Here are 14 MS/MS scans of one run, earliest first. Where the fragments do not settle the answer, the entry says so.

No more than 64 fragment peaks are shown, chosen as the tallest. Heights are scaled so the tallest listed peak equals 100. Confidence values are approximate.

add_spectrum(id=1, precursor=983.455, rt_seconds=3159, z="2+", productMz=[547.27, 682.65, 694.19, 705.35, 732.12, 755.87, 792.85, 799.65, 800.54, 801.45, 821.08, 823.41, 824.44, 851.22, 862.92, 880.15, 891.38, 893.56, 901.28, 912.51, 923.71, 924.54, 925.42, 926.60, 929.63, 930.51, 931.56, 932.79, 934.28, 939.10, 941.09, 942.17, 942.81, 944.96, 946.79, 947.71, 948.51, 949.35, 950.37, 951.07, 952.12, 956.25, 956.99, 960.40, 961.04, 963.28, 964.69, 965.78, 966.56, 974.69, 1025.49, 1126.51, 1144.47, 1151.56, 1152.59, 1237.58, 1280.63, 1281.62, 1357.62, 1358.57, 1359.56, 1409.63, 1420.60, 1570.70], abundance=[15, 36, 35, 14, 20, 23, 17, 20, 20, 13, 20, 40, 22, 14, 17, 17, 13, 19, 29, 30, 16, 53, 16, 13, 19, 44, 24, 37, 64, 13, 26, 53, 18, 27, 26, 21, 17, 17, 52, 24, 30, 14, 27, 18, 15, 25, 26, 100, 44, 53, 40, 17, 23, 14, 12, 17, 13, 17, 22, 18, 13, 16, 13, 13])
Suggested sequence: QLDEAEENLTEFQQSGK (99%)
Modified residues: none
Molecular formula: C82H128N22O34
Theoretical neutral mass: 1964.8963 Da
Cleavages seen: 8 of 16
Order not fixed by the main ion series: Q1-L2, D3-A5, N8-L9, Q13-K17
Peaks accounted for:
m/z 547.27: y(5)
m/z 694.19: y(6)
m/z 823.41: y(7)
m/z 924.54: y(8)
m/z 1151.56: y(10)
m/z 1280.63: y(11)
m/z 1409.63: y(12)
m/z 705.35: y(12)^2
m/z 862.92: y(15)^2
m/z 1025.49: b(9)-NH3
m/z 1126.51: b(10)-NH3
m/z 974.69: prec-H2O^2
m/z 824.44: y(7)+i
m/z 925.42: y(8)+i
m/z 1152.59: y(10)+i

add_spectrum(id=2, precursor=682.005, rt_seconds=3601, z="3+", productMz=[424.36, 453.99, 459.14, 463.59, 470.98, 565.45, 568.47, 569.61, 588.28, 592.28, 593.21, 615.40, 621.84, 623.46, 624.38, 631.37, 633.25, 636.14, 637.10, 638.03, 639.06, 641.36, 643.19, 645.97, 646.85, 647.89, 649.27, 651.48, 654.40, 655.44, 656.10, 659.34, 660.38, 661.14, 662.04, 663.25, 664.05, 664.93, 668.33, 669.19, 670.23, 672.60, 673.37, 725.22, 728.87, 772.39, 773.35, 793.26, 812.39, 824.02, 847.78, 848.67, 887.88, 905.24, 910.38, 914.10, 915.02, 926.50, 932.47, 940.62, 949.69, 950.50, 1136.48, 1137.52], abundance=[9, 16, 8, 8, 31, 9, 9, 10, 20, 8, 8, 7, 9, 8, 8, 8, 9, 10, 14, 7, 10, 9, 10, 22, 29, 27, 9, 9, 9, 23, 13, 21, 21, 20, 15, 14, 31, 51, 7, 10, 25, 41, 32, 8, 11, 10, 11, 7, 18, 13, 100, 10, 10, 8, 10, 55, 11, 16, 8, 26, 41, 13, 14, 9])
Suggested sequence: VPALTENSNADC[+57.0215]LAEQLAK (90%)
Modified residues: carbamidomethylation on C12
Molecular formula: C85H142N24O32S
Theoretical neutral mass: 2042.9943 Da
Cleavages seen: 10 of 18
Order not fixed by the main ion series: V1-N7, A10-D11, Q16-L17
Peaks accounted for:
m/z 459.14: y(4)
m/z 588.28: y(5)
m/z 659.34: y(6)
m/z 772.39: y(7)
m/z 932.47: y(8)
m/z 660.38: y(12)^2
m/z 725.22: b(7)
m/z 812.39: b(8)
m/z 926.50: b(9)
m/z 463.59: b(9)^2
m/z 637.10: b(12)^2
m/z 728.87: b(14)^2
m/z 793.26: b(15)^2
m/z 914.10: b(17)^2
m/z 949.69: b(18)^2
m/z 641.36: y(6)-H2O
m/z 593.21: b(6)-H2O
m/z 940.62: b(18)-H2O^2

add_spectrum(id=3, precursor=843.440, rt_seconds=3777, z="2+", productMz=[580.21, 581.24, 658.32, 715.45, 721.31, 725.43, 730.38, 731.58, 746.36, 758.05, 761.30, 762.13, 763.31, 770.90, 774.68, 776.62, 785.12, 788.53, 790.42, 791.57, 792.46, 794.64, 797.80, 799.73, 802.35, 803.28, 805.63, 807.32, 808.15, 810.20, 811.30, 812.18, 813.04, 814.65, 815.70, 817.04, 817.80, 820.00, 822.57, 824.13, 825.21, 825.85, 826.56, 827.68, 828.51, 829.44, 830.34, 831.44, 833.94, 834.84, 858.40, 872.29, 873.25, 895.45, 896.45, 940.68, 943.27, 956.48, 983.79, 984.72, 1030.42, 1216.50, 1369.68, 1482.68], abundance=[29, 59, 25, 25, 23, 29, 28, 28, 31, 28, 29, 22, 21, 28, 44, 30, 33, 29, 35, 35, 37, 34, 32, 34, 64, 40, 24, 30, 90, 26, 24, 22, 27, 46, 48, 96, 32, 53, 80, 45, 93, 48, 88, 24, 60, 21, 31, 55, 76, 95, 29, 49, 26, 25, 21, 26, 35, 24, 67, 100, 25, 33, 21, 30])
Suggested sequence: TDAEEALQGLNGAVIGK (90%)
Modified residues: none
Molecular formula: C71H120N20O27
Theoretical neutral mass: 1684.8632 Da
Cleavages seen: 5 of 16
Order not fixed by the main ion series: T1-L7, G9-L10, N11-V14, G16-K17
Peaks accounted for:
m/z 658.32: y(7)
m/z 828.51: y(9)
m/z 956.48: y(10)
m/z 730.38: b(7)
m/z 858.40: b(8)
m/z 1369.68: b(14)
m/z 1482.68: b(15)
m/z 834.84: prec-H2O^2
m/z 829.44: y(9)+i

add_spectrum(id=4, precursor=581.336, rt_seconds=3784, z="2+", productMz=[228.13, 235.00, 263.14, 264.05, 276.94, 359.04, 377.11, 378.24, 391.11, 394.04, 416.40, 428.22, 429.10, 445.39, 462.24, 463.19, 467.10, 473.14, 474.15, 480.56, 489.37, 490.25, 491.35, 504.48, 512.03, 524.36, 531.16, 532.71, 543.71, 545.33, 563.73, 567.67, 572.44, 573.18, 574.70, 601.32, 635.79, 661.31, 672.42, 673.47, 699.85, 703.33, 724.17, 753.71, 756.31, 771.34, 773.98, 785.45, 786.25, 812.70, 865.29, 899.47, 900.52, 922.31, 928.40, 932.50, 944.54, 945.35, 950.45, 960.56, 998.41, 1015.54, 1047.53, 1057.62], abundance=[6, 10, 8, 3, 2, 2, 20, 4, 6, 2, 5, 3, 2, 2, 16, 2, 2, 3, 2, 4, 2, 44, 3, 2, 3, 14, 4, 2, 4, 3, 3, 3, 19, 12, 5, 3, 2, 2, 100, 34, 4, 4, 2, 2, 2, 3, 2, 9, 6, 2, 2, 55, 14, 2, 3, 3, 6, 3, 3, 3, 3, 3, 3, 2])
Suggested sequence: YVNLPFPIAK (50%); or YVNIPFPIAK (50%)
The sequence fits with Ile and with Leu.
Peaks accounted for (first sequence):
m/z 428.22: y(4)
m/z 672.42: y(6)
m/z 785.45: y(7)
m/z 899.47: y(8)
m/z 263.14: b(2)
m/z 377.11: b(3)
m/z 490.25: b(4)
m/z 944.54: b(8)
m/z 1015.54: b(9)
m/z 473.14: b(4)-NH3
m/z 235.00: a(2)
m/z 462.24: a(4)
m/z 572.44: prec-H2O^2
m/z 573.18: prec-NH3^2
m/z 378.24: b(3)+i
m/z 491.35: b(4)+i
m/z 673.47: y(6)+i
m/z 900.52: y(8)+i
m/z 945.35: b(8)+i

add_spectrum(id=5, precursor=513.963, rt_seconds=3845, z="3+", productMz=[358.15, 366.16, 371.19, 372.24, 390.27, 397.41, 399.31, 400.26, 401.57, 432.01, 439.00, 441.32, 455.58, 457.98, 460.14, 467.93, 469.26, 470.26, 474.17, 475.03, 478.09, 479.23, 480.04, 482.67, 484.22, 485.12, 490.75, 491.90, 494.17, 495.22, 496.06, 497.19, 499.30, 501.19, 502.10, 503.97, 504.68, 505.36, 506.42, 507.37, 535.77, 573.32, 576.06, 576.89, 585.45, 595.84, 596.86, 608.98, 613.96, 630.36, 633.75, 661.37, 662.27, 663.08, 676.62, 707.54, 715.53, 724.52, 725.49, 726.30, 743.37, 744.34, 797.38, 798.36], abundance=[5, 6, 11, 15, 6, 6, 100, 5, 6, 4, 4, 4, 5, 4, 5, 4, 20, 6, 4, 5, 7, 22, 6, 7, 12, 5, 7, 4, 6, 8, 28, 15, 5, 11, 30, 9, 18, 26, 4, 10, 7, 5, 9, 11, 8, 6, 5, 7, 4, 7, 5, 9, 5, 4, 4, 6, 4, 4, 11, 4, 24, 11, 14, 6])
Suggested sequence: TSSLLAGIPETVPVR (99%)
Modified residues: none
Molecular formula: C68H118N18O22
Theoretical neutral mass: 1538.8668 Da
Cleavages seen: 5 of 14
Order not fixed by the main ion series: T1-L5, P9-V12, P13-R15
Peaks accounted for:
m/z 371.19: y(3)
m/z 797.38: y(7)
m/z 399.31: y(7)^2
m/z 502.10: b(5)
m/z 573.32: b(6)
m/z 630.36: b(7)
m/z 743.37: b(8)
m/z 372.24: b(8)^2
m/z 585.45: b(12)^2
m/z 484.22: y(9)^2 or b(5)-H2O
m/z 744.34: b(8)+i
m/z 798.36: y(7)+i

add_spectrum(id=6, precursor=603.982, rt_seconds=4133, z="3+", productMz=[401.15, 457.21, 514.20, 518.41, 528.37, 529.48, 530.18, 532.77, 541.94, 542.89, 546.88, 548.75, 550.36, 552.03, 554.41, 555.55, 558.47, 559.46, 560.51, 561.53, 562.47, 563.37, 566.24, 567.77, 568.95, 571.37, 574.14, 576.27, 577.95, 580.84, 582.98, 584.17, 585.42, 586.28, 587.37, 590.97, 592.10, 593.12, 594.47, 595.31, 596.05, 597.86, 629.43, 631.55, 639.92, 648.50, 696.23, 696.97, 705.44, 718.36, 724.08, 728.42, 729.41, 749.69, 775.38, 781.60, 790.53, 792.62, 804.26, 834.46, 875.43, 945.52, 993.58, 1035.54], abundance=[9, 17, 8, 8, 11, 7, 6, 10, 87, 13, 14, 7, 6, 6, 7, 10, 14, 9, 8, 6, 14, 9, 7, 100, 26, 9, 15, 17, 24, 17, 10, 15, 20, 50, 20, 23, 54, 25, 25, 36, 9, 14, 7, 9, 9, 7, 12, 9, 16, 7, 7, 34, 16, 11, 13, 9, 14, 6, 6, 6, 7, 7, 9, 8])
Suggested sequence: MVGILDVPPIGC[+57.0215]TPGQR (99%)
Modified residues: carbamidomethylation on C12
Molecular formula: C78H132N22O23S2
Theoretical neutral mass: 1808.9277 Da
Cleavages seen: 9 of 16
Order not fixed by the main ion series: M1-V2, G3-I4, P8-I10, P14-R17
Peaks accounted for:
m/z 457.21: y(4)
m/z 558.47: y(5)
m/z 718.36: y(6)
m/z 775.38: y(7)
m/z 541.94: y(10)^2
m/z 705.44: y(13)^2
m/z 790.53: y(15)^2
m/z 401.15: b(4)
m/z 514.20: b(5)
m/z 629.43: b(6)
m/z 728.42: b(7)
m/z 1035.54: b(10)
m/z 518.41: b(10)^2
m/z 546.88: b(11)^2
m/z 729.41: b(7)+i

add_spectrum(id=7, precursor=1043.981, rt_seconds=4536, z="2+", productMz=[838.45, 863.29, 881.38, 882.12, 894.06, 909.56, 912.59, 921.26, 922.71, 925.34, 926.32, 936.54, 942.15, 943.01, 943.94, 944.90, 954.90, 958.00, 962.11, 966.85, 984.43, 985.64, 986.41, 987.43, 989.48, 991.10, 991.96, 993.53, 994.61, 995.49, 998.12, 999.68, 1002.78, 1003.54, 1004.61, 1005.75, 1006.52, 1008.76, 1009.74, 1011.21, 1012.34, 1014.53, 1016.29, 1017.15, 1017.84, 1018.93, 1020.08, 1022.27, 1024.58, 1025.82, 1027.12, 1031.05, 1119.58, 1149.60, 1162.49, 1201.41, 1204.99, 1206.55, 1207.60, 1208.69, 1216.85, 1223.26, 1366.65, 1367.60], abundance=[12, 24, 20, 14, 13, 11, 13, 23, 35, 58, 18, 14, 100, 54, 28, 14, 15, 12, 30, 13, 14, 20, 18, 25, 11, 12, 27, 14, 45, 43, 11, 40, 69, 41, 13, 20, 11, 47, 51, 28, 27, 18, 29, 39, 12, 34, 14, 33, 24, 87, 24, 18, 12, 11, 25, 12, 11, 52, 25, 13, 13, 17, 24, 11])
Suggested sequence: EITDDFC[+57.0215]PALSMQQLYR (90%)
Modified residues: carbamidomethylation on C7
Molecular formula: C90H139N23O30S2
Theoretical neutral mass: 2085.9500 Da
Cleavages seen: 4 of 16
Order not fixed by the main ion series: E1-F6, P8-L10, M12-R17
Peaks accounted for:
m/z 838.45: y(6)
m/z 925.34: y(7)
m/z 1206.55: y(10)
m/z 1366.65: y(11)
m/z 881.38: b(7)
m/z 1162.49: b(10)
m/z 863.29: b(7)-H2O
m/z 926.32: y(7)+i
m/z 1207.60: y(10)+i
m/z 1367.60: y(11)+i

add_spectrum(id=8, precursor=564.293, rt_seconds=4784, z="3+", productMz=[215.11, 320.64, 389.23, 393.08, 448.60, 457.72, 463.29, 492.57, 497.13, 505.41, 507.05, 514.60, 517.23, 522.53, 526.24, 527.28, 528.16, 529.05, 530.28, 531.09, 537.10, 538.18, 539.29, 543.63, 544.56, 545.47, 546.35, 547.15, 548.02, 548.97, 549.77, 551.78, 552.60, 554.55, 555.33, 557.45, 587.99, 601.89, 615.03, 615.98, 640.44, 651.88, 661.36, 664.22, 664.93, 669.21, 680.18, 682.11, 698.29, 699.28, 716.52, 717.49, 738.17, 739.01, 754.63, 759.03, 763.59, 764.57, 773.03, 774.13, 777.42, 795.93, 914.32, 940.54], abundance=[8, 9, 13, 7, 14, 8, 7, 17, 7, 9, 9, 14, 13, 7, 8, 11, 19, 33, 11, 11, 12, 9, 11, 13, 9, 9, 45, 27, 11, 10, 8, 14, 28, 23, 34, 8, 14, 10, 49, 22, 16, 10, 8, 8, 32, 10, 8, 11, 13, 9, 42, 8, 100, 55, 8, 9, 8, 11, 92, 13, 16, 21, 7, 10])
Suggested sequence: QQADAALSEFLQEIK (99%)
Modified residues: none
Molecular formula: C74H119N19O26
Theoretical neutral mass: 1689.8574 Da
Cleavages seen: 7 of 14
Order not fixed by the main ion series: Q1-L7, F10-L11
Peaks accounted for:
m/z 389.23: y(3)
m/z 517.23: y(4)
m/z 777.42: y(6)
m/z 698.29: b(7)
m/z 393.08: b(8)^2
m/z 914.32: b(9)
m/z 457.72: b(9)^2
m/z 587.99: b(11)^2
m/z 651.88: b(12)^2
m/z 716.52: b(13)^2
m/z 773.03: b(14)^2
m/z 680.18: b(7)-H2O

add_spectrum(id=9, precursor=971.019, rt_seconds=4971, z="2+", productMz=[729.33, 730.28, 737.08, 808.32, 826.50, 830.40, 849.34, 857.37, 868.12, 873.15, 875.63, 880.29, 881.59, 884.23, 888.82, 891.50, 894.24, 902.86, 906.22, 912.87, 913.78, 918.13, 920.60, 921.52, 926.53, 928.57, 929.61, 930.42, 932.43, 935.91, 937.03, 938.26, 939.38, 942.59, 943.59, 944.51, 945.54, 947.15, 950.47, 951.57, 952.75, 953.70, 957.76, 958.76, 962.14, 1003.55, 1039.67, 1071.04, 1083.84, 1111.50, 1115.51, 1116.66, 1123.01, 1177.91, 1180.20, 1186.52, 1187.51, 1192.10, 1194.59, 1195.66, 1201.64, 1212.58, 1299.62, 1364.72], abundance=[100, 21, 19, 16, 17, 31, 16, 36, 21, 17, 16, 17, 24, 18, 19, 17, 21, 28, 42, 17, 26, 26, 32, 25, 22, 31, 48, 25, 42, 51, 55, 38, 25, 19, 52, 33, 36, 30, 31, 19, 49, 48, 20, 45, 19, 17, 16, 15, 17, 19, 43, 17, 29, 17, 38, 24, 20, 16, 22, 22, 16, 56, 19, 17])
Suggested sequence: STLLNLLAGDLTPAEGEAR (90%)
Modified residues: none
Molecular formula: C83H141N23O30
Theoretical neutral mass: 1940.0215 Da
Cleavages seen: 6 of 18
Order not fixed by the main ion series: S1-L6, G9-D10, P13-R19
Peaks accounted for:
m/z 729.33: y(7)
m/z 830.40: y(8)
m/z 943.59: y(9)
m/z 1115.51: y(11)
m/z 1186.52: y(12)
m/z 1299.62: y(13)
m/z 826.50: b(8)
m/z 1212.58: b(12)
m/z 1194.59: b(12)-H2O
m/z 962.14: prec-H2O^2
m/z 730.28: y(7)+i
m/z 944.51: y(9)+i
m/z 1116.66: y(11)+i
m/z 1187.51: y(12)+i

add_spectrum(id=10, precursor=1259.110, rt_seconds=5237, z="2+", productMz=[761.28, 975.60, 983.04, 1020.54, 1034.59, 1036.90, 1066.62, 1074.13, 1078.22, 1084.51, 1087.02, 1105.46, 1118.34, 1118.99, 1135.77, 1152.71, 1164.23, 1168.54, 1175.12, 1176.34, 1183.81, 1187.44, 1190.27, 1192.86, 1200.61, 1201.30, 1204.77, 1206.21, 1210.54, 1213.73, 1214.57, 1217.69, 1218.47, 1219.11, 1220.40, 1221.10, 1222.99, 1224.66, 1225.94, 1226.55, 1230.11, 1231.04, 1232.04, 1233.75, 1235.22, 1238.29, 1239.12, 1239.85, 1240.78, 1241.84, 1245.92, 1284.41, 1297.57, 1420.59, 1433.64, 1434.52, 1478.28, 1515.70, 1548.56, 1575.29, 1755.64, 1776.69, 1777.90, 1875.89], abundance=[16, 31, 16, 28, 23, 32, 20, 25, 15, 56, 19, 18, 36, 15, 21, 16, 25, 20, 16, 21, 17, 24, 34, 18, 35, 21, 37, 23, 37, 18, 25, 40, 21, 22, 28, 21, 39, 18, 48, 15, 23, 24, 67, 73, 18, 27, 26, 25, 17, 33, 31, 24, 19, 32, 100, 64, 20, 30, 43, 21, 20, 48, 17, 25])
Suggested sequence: AGDLATLVDLDPGSGTTFDLGYYR (90%)
Modified residues: none
Molecular formula: C112H169N27O39
Theoretical neutral mass: 2516.2071 Da
Cleavages seen: 5 of 23
Order not fixed by the main ion series: A1-L7, D9-L10, P12-T16, T17-R24
Peaks accounted for:
m/z 1034.59: y(8)
m/z 1433.64: y(13)
m/z 1548.56: y(14)
m/z 1776.69: y(16)
m/z 1875.89: y(17)
m/z 1084.51: b(11)
m/z 1066.62: b(11)-H2O
m/z 1220.40: b(13)-H2O
m/z 1434.52: y(13)+i

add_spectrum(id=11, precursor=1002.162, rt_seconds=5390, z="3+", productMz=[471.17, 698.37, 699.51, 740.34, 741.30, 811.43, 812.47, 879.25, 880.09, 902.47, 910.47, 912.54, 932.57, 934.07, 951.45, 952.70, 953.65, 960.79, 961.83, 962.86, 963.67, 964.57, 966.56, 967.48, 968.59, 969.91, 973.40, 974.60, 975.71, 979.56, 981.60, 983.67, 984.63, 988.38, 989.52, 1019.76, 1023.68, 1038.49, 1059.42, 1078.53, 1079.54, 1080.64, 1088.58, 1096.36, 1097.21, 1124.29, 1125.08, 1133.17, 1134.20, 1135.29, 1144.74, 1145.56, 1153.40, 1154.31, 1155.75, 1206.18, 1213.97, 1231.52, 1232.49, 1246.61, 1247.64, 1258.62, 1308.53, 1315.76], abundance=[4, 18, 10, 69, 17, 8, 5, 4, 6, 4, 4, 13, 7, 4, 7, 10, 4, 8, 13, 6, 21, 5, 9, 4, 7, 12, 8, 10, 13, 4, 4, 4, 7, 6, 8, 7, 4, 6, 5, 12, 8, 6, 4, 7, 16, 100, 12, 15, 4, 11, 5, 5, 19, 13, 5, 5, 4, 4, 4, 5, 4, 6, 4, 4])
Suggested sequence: LFGPLEGVVFGDYGSDLGSGPTVPGDPAGAR (60%)
Peaks accounted for:
m/z 471.17: y(5)
m/z 740.34: y(8)
m/z 973.40: y(21)^2
m/z 1231.52: b(12)
m/z 984.63: b(20)^2
m/z 1133.17: b(23)^2
m/z 975.71: b(20)-H2O^2
m/z 1124.29: b(23)-H2O^2
m/z 912.54: b(9) or b(18)^2
m/z 741.30: y(8)+i
m/z 1232.49: b(12)+i

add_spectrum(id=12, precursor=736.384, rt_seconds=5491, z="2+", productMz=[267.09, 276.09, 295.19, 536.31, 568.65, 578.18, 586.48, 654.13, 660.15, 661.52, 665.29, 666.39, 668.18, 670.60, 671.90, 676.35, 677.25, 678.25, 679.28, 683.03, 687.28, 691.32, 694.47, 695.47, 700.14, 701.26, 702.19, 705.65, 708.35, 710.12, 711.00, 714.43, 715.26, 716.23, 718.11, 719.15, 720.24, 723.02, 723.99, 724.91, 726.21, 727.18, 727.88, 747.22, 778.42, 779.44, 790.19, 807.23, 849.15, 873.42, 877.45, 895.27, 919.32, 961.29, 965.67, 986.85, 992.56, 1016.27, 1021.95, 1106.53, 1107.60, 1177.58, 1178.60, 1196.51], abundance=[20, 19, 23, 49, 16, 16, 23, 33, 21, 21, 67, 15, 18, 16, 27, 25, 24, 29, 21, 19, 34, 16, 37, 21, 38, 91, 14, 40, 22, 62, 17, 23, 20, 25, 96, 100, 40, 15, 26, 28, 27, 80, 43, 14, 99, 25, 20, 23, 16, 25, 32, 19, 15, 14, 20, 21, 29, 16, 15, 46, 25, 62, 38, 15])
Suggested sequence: FFANDVLEFLTR (99%)
Modified residues: none
Molecular formula: C70H102N16O19
Theoretical neutral mass: 1470.7507 Da
Cleavages seen: 8 of 11
Order not fixed by the main ion series: F9-L10, T11-R12
Peaks accounted for:
m/z 276.09: y(2)
m/z 536.31: y(4)
m/z 665.29: y(5)
m/z 778.42: y(6)
m/z 877.45: y(7)
m/z 992.56: y(8)
m/z 1106.53: y(9)
m/z 1177.58: y(10)
m/z 295.19: b(2)
m/z 807.23: b(7)
m/z 1196.51: b(10)
m/z 578.18: b(5)-NH3
m/z 676.35: b(6)-H2O
m/z 919.32: b(8)-NH3
m/z 267.09: a(2)
m/z 727.18: prec-H2O^2
m/z 666.39: y(5)+i
m/z 779.44: y(6)+i
m/z 1107.60: y(9)+i
m/z 1178.60: y(10)+i

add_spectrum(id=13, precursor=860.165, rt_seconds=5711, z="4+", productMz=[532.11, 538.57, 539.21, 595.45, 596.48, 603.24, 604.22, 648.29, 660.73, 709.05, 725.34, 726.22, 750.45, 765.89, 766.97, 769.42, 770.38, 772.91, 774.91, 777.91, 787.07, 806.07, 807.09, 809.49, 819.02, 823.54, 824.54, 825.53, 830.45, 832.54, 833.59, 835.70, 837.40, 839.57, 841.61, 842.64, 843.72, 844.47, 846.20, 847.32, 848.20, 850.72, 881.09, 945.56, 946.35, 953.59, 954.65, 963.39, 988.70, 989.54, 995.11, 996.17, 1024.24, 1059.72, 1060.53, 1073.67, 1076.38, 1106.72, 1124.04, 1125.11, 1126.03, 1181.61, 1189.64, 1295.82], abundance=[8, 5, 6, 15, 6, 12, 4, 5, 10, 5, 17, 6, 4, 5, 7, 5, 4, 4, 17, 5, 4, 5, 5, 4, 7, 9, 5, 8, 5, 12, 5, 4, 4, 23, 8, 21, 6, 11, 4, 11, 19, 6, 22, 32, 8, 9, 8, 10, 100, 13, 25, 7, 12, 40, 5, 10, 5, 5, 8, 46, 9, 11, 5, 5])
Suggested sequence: HNAEPEAVDLLMEVEDLDLLVEHVDSTNYK (90%)
Modified residues: none
Molecular formula: C149H233N37O54S
Theoretical neutral mass: 3436.6344 Da
Cleavages seen: 10 of 29
Order not fixed by the main ion series: H1-V8, D9-L10, D18-L20, V21-K30
Peaks accounted for:
m/z 823.54: y(14)^2
m/z 881.09: y(15)^2
m/z 945.56: y(16)^2
m/z 995.11: y(17)^2
m/z 1059.72: y(18)^2
m/z 1125.11: y(19)^2
m/z 1181.61: y(20)^2
m/z 1295.82: y(22)^2
m/z 848.20: b(8)
m/z 1076.38: b(10)
m/z 1189.64: b(11)
m/z 595.45: b(11)^2
m/z 660.73: b(12)^2
m/z 725.34: b(13)^2
m/z 774.91: b(14)^2
m/z 839.57: b(15)^2
m/z 953.59: b(17)^2
m/z 1124.04: b(20)^2
m/z 963.39: y(8) or b(9)

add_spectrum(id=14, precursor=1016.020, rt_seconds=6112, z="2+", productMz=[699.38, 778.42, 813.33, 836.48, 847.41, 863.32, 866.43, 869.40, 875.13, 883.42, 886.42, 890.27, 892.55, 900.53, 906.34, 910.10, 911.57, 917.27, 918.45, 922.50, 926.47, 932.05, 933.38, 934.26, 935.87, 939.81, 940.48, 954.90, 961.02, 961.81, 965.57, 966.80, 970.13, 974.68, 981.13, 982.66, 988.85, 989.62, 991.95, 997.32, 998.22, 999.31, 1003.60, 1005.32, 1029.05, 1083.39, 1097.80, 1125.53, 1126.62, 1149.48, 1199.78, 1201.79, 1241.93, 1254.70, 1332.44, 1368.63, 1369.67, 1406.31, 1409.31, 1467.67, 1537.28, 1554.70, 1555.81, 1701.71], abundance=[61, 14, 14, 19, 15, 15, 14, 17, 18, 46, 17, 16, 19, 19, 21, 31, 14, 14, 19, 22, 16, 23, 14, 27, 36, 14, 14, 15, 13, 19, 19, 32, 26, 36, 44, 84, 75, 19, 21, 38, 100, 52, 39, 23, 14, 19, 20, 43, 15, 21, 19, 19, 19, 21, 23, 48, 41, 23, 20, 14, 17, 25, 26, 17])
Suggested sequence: ETVFSVNEIEALYELFK (99%)
Modified residues: none
Molecular formula: C95H143N19O30
Theoretical neutral mass: 2030.0248 Da
Cleavages seen: 8 of 16
Order not fixed by the main ion series: E1-V3, I9-E10, A11-L12, Y13-K17
Peaks accounted for:
m/z 699.38: y(5)
m/z 883.42: y(7)
m/z 1125.53: y(9)
m/z 1254.70: y(10)
m/z 1368.63: y(11)
m/z 1467.67: y(12)
m/z 1554.70: y(13)
m/z 1701.71: y(14)
m/z 906.34: b(8)
m/z 866.43: y(7)-NH3
m/z 1126.62: y(9)+i
m/z 1369.67: y(11)+i
m/z 1555.81: y(13)+i

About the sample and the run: Only two runs are present: one labelled as a control and one labelled 'PDSSalt', probably a salt treatment or a different sample type. The peptides come from proteins digested with trypsin. Note that fragmentation was by CID. Fragment masses are of low resolution, good to about 0.5 m/z.